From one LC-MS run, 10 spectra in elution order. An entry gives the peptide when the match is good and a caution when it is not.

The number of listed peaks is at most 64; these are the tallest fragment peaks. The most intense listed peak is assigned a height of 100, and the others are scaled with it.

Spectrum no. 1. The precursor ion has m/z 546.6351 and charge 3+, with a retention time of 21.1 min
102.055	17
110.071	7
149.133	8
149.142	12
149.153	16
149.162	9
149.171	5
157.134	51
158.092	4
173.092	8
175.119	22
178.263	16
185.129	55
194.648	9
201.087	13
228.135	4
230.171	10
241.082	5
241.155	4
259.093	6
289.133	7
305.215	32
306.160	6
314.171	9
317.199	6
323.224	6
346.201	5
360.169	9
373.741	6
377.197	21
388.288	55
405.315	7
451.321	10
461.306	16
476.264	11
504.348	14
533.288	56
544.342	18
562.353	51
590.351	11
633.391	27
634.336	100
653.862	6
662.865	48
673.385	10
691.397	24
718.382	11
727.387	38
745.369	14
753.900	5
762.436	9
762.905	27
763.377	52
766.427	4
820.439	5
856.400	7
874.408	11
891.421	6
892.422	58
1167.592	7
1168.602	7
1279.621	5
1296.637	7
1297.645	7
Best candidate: LAEK(tmtpro)EETGVAMR (prob. 0.99)
Chemical formula: C63[13C]7H121N17[15N]2O23S; Calculated monoisotopic mass: 1636.8779 Da; Observed mass: 1636.883 Da
Assigned peaks: 634.336 y6, 892.422 y8, 533.288 y5, 185.129 b2, 763.377 y7, 157.134 a2, 562.353 int. EK(tmtpro), 662.865 y9 2+, 727.387 y10 2+, 305.215 cleaved tag, 762.905 y11 2+, 633.391 int. AEK(tmtpro), 691.397 int. EK(tmtpro)E, 175.119 y1, 377.197 y3, 544.342 int. EK(tmtpro)-H2O, 102.055 Imm-E, 745.369 y7-H2O, 201.087 int. AE, 874.408 y8-H2O, 476.264 y4, 718.382 y10-H2O 2+, 673.385 int. EK(tmtpro)E-H2O, 314.171 b3, 762.436 int. AEK(tmtpro)E, 360.169 y3-NH3, 173.092 int. AE-CO, 289.133 y2-NH3, 259.093 int. EE, 653.862 y9-H2O 2+, 306.160 y2, 373.741 b4 2+, 753.900 y11-H2O 2+, 241.082 int. EE-H2O, 820.439 int. EK(tmtpro)EE, 228.135 int. GVA, 158.092 y1-NH3

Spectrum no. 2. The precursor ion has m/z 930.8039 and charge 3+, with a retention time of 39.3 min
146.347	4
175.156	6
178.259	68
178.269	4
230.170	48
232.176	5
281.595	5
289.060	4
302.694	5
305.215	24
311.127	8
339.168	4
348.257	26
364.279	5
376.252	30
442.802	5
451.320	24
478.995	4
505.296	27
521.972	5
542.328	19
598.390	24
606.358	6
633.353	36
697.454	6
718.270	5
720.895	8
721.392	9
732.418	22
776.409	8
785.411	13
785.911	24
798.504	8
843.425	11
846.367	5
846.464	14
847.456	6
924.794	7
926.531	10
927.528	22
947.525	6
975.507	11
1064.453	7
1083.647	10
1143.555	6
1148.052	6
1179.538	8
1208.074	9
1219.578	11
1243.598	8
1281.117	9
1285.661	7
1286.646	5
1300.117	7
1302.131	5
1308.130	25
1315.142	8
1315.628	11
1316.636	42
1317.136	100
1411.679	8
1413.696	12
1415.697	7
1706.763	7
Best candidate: (tmtpro)-AEQVNEEDENQDRETVFK(tmtpro) with an M+2 precursor (prob. 0.95)
Chemical formula: C105[13C]14H188N28[15N]4O44; Calculated monoisotopic mass: 2787.3808 Da; Observed mass: 2789.390 Da (M+2 peak)
Assigned peaks: 633.353 b3, 376.252 b1, 505.296 b2, 348.257 a1, 451.320 y1, 305.215 cleaved tag, 785.911 y10 2+ 13C, 598.390 y2, 732.418 b4, 542.328 y6 2+, 846.464 b5, 785.411 y10 2+, 975.507 b6, 1219.578 b8, 1083.647 y6, 721.392 y9 2+ 13C, 720.895 y9 2+, 798.504 y4, 776.409 y10-H2O 2+, 697.454 y3

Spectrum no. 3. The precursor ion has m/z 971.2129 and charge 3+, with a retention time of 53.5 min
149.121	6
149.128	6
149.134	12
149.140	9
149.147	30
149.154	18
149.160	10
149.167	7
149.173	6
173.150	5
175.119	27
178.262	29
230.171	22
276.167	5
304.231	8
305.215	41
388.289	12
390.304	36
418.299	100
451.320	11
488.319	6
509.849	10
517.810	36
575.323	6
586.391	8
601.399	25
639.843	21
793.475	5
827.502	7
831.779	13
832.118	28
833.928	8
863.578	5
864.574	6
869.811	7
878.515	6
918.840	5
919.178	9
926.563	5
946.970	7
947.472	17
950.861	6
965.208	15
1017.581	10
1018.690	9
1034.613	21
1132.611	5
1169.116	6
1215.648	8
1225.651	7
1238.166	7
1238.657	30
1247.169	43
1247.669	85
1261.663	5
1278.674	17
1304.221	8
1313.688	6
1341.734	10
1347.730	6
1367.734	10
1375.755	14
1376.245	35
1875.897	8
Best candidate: (tmtpro)-LPAK(tmtpro)PEVSSDEDVQYRVITR with an M+1 precursor (prob. 0.99)
Chemical formula: C116[13C]14H214N30[15N]4O40; Calculated monoisotopic mass: 2909.6108 Da; Observed mass: 2910.617 Da (M+1 peak)
Assigned peaks: 418.299 b1, 1247.669 y19 2+ 13C, 1247.169 y19 2+, 305.215 cleaved tag, 390.304 a1, 517.810 y8 2+, 1238.657 y19-NH3 2+, 832.118 y19 3+ 13C, 175.119 y1, 601.399 int. PAK(tmtpro), 1034.613 y8, 639.843 y10 2+, 1278.674 y10, 947.472 y16 2+ 13C, 965.208 parent-NH3 3+, 831.779 y19 3+, 509.849 b4 2+, 1017.581 y8-NH3, 1018.690 b4, 586.391 b3, 1875.897 y16-NH3, 833.928 y14 2+, 946.970 y16 2+, 1238.166 y19-H2O 2+, 488.319 y4, 575.323 y9 2+, 276.167 y2, 1132.611 y9-NH3, 926.563 int. PAK(tmtpro)PEV, 1261.663 y10-NH3

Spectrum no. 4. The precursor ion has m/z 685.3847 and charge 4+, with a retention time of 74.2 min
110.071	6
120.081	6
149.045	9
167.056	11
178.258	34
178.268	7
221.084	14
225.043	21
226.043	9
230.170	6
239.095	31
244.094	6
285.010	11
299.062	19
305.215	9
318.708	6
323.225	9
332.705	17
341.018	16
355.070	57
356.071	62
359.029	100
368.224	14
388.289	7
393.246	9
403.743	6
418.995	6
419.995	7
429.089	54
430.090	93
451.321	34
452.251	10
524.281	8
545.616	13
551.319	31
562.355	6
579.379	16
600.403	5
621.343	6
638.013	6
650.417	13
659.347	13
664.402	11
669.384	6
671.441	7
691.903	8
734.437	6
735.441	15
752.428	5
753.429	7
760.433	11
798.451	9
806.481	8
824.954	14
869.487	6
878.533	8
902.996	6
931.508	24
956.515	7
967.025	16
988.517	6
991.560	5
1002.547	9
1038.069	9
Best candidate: (tmtpro)-M(ox)VLAAAGGVEHQQLLDLAQK(tmtpro), carrying a sodium ion in place of a proton (+21.982 Da) at an undetermined site (prob. 0.90)
Observed mass: 2737.510 Da
Assigned peaks: 451.321 y1, 551.319 b2, 931.508 y14 2+, 579.379 y2, 967.025 y15 2+, 735.441 b4, 824.954 y11 2+, 650.417 y3, 760.433 y10 2+, 664.402 b3, 452.251 b1, 1038.069 y17 2+, 305.215 cleaved tag, 1002.547 y16 2+, 691.903 y9 2+, 806.481 b5, 671.441 b4-CH4SO, 902.996 y13 2+, 988.517 b16 2+, 562.355 y2-NH3, 669.384 parent-CH4SO 4+, 110.071 Imm-H, 621.343 y14 3+, 991.560 b8, 600.403 b3-CH4SO

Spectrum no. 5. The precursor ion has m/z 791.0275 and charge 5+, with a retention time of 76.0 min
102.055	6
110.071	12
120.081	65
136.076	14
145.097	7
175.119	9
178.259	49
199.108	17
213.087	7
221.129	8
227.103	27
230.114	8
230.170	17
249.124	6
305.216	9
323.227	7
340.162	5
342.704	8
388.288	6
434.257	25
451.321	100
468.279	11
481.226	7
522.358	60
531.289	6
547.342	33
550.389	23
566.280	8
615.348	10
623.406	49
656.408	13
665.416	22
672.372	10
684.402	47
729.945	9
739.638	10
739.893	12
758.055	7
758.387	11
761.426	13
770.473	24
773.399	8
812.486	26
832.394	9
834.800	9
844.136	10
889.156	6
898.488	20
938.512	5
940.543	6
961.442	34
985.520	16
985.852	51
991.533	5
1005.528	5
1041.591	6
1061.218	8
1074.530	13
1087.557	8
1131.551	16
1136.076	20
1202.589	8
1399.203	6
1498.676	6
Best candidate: (tmtpro)-EIHPPFK(tmtpro)PATGRPEDTFYFDPEFTAK(tmtpro) with an M+1 precursor (prob. 0.90)
Chemical formula: C167[13C]21H276N36[15N]6O50; Calculated monoisotopic mass: 3949.0872 Da; Observed mass: 3950.101 Da (M+1 peak)
Assigned peaks: 451.321 y1, 120.081 Imm-F, 522.358 y2, 985.852 b20 3+ 13C, 623.406 y3, 684.402 b3, 547.342 b2, 227.103 int. PE, 434.257 b1, 770.473 y4, 199.108 int. PE-CO, 985.520 b20 3+, 136.076 Imm-Y, 656.408 a3, 110.071 Imm-H, 305.216 cleaved tag, 342.704 b3 2+, 221.129 int. TF-CO, 230.114 int. ATG, 213.087 int. DP, 249.124 int. TF, 102.055 Imm-E

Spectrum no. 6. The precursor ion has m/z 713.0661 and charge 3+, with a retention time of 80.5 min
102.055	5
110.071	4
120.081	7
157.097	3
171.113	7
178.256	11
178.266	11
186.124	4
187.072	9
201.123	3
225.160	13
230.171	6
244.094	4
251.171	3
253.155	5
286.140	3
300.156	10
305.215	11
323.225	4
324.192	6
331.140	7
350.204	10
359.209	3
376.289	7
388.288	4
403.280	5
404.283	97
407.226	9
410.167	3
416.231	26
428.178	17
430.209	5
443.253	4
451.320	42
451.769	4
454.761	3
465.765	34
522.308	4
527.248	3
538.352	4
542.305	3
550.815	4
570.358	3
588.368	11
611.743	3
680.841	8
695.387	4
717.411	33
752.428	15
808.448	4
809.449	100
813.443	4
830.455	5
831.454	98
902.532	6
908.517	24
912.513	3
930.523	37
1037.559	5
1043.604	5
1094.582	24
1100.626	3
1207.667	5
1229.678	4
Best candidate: (tmtpro)-VPSENVLGEVGD(-h2o)GFK(tmtpro) (prob. 0.85); something unlisted (prob. 0.15)
Chemical formula: C84[13C]14H155N19[15N]4O29; Calculated monoisotopic mass: 2136.1712 Da; Observed mass: 2136.176 Da
Assigned peaks: 809.449 y5, 831.454 b5, 404.283 b1, 451.320 y1, 930.523 b6, 717.411 b4, 908.517 y6, 1094.582 y8, 428.178 int. PSEN, 752.428 y4, 305.215 cleaved tag, 588.368 b3, 300.156 int. LGE, 187.072 int. GE, 171.113 int. LG, 120.081 Imm-F, 376.289 a1, 902.532 a6, 1207.667 y9, 1043.604 b7, 102.055 Imm-E, 1037.559 y7, 813.443 b5-H2O, 244.094 int. EN, 1229.678 b9, 570.358 b3-H2O, 1100.626 b8, 286.140 int. GEV, 527.248 int. PSENV, 157.097 int. VG, 912.513 b6-H2O, 454.761 y6 2+

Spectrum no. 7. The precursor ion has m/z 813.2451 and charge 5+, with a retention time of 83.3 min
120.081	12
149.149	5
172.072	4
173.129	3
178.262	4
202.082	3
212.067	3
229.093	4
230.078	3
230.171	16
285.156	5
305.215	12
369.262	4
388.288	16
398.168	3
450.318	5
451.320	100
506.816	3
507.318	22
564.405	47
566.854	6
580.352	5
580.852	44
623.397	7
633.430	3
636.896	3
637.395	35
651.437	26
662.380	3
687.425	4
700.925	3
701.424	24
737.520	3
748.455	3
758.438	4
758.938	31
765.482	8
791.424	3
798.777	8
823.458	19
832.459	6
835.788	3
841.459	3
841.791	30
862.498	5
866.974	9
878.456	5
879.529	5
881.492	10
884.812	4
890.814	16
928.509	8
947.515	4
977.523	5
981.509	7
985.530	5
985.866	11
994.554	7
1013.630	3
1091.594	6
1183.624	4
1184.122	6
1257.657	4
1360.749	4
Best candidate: (tmtpro)-K(tmtpro)FEFIQDESGGDK(tmtpro)EFLGNLDNNSLK(tmtpro) with an M+1 precursor (prob. 0.60); (tmtpro)-K(tmtpro)FEFIQDESGGDK(tmtpro)EFLGN(deam)LDNNSLK(tmtpro) (prob. 0.35)
A deamidated peptide is hard to tell from a heavier isotope of the unmodified one.
Observed mass: 4061.189 Da (M+1 peak)
Assigned peaks, assuming the first: 451.320 y1, 564.405 y2, 580.852 b4 2+, 637.395 b5 2+, 758.938 b7 2+, 841.791 b14 3+, 651.437 y3, 701.424 b6 2+, 507.318 b3 2+, 823.458 b8 2+, 890.814 b15 3+, 120.081 Imm-F, 305.215 cleaved tag, 985.866 b18 3+ 13C, 866.974 b9 2+, 765.482 y4, 928.509 b16 3+, 798.777 b13 3+, 994.554 y6, 981.509 b12 2+, 862.498 y5-NH3, 285.156 int. LGN, 977.523 y6-NH3, 879.529 y5, 985.530 b18 3+, 947.515 b17 3+, 172.072 int. GN, 229.093 int. NN, 369.262 b1 2+, 230.078 int. DN, 662.380 int. GGDK(tmtpro), 748.455 y4-NH3, 202.082 int. NS, 633.430 y3-H2O, 1013.630 b3, 737.520 b1

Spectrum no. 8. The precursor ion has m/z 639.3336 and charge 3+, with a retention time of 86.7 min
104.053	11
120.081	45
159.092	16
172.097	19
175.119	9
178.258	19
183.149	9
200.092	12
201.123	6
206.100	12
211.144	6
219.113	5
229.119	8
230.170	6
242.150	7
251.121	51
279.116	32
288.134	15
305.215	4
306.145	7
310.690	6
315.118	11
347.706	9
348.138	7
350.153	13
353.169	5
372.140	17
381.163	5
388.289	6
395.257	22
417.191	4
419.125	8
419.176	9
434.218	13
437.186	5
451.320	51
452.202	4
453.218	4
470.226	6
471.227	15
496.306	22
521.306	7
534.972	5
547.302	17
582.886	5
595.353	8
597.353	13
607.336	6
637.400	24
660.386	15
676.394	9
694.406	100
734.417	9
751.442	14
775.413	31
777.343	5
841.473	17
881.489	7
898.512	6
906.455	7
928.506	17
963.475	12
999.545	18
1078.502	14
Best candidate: LDENSAFLQFNWK(tmtpro) (prob. 0.99)
Chemical formula: C83[13C]7H131N19[15N]2O25; Calculated monoisotopic mass: 1914.9801 Da; Observed mass: 1914.979 Da
Assigned peaks: 451.320 y1, 120.081 Imm-F, 637.400 y2, 159.092 Imm-W, 288.134 int. SAF-H2O, 751.442 y3, 734.417 y3-NH3, 229.119 b2, 306.145 int. SAF, 881.489 y4-NH3, 898.512 y4, 310.690 y2-NH3 2+, 201.123 a2, 777.343 b7, 305.215 cleaved tag

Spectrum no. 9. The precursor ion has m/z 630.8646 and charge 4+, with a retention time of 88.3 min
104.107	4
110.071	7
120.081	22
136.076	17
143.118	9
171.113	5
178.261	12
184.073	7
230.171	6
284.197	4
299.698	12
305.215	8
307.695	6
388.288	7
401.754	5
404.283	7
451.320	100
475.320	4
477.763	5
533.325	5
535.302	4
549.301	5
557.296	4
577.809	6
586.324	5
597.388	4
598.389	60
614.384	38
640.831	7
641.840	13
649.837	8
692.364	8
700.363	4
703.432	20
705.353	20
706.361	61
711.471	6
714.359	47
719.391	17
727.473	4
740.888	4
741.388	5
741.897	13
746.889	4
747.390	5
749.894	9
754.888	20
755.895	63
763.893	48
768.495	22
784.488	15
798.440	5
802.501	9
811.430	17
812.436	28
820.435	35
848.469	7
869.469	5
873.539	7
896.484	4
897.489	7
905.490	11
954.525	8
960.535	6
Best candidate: unknown
Observed mass: 2519.429 Da

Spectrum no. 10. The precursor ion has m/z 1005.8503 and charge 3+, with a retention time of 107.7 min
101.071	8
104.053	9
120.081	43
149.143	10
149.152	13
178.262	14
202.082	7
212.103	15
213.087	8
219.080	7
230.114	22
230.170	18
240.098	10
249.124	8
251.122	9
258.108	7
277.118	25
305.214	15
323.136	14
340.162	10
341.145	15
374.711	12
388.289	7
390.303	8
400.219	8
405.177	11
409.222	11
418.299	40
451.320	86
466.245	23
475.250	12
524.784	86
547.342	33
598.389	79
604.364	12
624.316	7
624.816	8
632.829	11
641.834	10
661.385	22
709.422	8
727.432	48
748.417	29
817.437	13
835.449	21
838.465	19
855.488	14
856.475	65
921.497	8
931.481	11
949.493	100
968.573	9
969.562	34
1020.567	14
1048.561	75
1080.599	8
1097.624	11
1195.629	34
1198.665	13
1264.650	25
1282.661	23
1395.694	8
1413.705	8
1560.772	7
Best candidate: (tmtpro)-IEGGSSNVFSMFEQTQIQ(deam)EFK(tmtpro) (prob. 0.85); (tmtpro)-IEGGSSNVFSMFEQTQ(deam)IQEFK(tmtpro) (prob. 0.10)
Same sequence; the site is what is uncertain.
Chemical formula: C122[13C]14H209N27[15N]4O43S; Calculated monoisotopic mass: 3014.5192 Da; Observed mass: 3014.529 Da
Assigned peaks, assuming the first: 949.493 b7, 451.320 y1, 598.389 y2, 1048.561 b8, 856.475 y4, 727.432 y3, 120.081 Imm-F, 418.299 b1, 969.562 y5, 1195.629 b9, 547.342 b2, 748.417 b5, 1264.650 b10-H2O, 277.118 int. FE, 1282.661 b10, 661.385 b4, 230.114 int. QT, 835.449 b6, 838.465 y4-H2O, 212.103 int. QT-H2O, 305.214 cleaved tag, 1020.567 a8, 817.437 b6-H2O, 1198.665 y7, 604.364 b3, 1097.624 y6, 931.481 b7-H2O, 405.177 int. FEQ, 240.098 int. EQ-H2O, 104.053 Imm-M, 1080.599 y6-NH3, 709.422 y3-H2O, 921.497 a7, 1413.705 b11, 390.303 a1, 1395.694 b11-H2O, 101.071 Imm-Q, 249.124 int. FE-CO, 258.108 int. EQ, 219.080 int. SM, 1560.772 b12, 202.082 int. SN

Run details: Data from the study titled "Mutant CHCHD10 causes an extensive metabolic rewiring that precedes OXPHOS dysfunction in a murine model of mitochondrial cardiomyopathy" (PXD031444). The sample was prepared from Mus musculus. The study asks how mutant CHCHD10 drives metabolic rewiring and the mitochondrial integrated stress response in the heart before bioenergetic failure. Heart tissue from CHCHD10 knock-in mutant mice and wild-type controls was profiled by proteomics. Enzyme: trypsin. How were the spectra acquired? On Orbitrap Fusion Lumos, using HCD.